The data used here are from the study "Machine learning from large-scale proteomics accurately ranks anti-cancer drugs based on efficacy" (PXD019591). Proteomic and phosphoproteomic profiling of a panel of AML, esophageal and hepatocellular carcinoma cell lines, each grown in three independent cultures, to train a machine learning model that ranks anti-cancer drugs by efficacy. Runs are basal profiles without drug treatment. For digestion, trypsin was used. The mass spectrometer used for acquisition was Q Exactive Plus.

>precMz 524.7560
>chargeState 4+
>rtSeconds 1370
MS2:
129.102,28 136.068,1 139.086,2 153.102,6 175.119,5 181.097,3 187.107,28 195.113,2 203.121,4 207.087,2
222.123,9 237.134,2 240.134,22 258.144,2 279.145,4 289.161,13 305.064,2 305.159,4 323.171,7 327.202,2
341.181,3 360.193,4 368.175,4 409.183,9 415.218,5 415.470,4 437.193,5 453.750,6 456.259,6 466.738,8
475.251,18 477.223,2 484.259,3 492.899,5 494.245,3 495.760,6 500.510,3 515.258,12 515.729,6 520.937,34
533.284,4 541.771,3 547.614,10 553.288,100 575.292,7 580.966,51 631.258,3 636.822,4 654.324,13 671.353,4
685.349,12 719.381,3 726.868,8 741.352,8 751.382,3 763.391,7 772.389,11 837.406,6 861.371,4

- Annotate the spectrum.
  175.119 [y1]; 289.161 [y2]; 515.258 [y4]; 741.352 [y6]; 541.771 [y9 2+]; 654.324 [y11 2+]; 520.937 [y13 3+]; 553.288 [y14 3+]; 415.218 [y14 4+]; 258.144 [b2]; 772.389 [y13-NH3 2+]; 240.134 [b2-H2O]; 341.181 [b3-H3PO4]; 195.113 [int PP]; 415.470 [y14 4+ isotope]

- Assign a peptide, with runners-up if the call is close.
  EKT[+79.9663]PPRPQGQRPEPENR
Match confidence: 0.99